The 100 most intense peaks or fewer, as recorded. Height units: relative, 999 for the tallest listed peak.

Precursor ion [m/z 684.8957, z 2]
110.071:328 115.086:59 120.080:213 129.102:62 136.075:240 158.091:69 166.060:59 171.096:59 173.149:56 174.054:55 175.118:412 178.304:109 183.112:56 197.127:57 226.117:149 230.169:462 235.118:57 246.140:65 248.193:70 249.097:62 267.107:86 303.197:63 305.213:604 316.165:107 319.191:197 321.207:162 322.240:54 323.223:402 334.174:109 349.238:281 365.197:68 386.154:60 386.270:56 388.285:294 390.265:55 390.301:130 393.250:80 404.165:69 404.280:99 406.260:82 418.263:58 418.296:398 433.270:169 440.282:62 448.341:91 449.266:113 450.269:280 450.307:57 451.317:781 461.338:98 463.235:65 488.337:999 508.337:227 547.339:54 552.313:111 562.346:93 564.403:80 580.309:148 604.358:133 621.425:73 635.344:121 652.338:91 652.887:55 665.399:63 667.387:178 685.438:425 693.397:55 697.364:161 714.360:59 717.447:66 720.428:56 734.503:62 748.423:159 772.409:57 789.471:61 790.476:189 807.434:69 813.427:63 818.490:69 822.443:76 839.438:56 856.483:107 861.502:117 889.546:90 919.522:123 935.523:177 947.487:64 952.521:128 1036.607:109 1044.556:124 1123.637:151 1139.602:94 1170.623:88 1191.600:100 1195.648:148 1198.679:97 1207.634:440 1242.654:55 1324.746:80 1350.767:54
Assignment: [TMTpro]-ELGITTFGAR, probability 90%
Formula: C55[13C]7H102N14[15N]2O18 | Mass error: +2.5 ppm | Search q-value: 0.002 | Protein match: Protein bicaudal C homolog 1 (Bicc1, Q99MQ1) | Location: 916-925 | Measured neutral mass: 1367.777 Da | Order not shown by the fragments: T6-G8
Matched peaks: intact tag (305.21), y1 (175.12), imm(F) (120.08), y9 (935.52), b8 (1123.64), b3 (604.36), y6 (652.34), a1 (406.26), y8 (822.44), b5 (818.49), y1-17 (158.09), b4 (717.45), b2 (547.34)

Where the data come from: Biological source: Mus musculus. The sample: strain: C57BL/6J; genotype: wild type; mixed in run: ages 6, 15, 24 and 30 months. Digestion was done with trypsin. The data come from Orbitrap Fusion Lumos.